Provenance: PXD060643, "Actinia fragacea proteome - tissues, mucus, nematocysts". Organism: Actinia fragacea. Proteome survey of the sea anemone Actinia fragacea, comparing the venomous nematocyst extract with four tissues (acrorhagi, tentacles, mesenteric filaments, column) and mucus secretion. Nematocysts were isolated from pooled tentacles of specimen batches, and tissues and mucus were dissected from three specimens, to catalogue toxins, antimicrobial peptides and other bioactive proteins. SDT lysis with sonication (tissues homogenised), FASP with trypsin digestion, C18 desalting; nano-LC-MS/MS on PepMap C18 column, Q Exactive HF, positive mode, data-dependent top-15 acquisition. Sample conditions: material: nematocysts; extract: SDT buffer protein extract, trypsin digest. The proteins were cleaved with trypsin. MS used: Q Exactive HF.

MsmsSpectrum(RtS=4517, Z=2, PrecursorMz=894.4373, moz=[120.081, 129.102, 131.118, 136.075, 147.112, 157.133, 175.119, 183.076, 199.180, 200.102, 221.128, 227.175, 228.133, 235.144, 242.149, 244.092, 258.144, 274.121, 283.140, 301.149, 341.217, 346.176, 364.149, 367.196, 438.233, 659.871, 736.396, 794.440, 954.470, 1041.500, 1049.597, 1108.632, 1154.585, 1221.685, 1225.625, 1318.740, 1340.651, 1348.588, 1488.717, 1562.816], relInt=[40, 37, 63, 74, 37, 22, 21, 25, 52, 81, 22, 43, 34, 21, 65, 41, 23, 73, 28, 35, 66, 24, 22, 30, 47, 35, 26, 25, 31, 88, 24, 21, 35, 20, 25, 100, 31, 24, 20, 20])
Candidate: LQVVDNTDGDWWLAR
How sure: fairly high, 90%
Other possibilities: none in contention
Mods: none
Elemental formula: C80H118N22O25
Explained intensity: 11%
Bond coverage: 4 of 14
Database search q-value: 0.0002
Precursor neutral mass: 1786.860 Da
Peak labels:
ion	m/z
b3	341.217
b2	242.149
y11	1348.588
y1	175.119